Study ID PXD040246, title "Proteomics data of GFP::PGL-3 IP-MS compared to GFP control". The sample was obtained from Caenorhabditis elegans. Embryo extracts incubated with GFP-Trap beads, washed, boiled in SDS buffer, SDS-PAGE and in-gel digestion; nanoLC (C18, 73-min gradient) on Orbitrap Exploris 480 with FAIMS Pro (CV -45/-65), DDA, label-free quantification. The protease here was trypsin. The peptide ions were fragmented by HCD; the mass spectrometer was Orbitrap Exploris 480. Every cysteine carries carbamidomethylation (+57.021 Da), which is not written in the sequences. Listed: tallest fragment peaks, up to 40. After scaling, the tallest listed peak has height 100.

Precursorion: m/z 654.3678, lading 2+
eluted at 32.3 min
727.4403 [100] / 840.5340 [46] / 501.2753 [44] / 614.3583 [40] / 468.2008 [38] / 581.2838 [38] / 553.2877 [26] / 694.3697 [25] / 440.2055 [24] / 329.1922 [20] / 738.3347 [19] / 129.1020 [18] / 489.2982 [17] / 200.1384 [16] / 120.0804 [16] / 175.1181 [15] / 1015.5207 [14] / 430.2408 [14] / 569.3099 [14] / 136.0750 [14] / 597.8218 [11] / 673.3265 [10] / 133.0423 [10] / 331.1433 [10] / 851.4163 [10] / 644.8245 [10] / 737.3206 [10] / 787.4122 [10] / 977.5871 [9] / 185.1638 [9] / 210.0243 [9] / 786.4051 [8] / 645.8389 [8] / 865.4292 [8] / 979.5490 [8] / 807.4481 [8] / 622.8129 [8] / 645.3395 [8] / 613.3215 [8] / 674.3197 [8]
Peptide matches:
  LGCHILIATPGR, probability 99%
Modified residues: only the fixed ones | Theoretical neutral mass: 1306.7180 Da | Error: +2.3 ppm
Peak labels: Imm-C(cam) at 133.0423, y1 at 175.1181, y3 at 329.1922, b3 at 331.1433, y4 at 430.2408, a4 at 440.2055, b4 at 468.2008, y9++ at 489.2982, y5 at 501.2753, a5 at 553.2877, y10++ at 569.3099, b5 at 581.2838, y11++ at 597.8218, y6 at 614.3583, b6 at 694.3697, y7 at 727.4403, b7 at 807.4481, y8 at 840.5340, y9 at 977.5871, b9 at 979.5490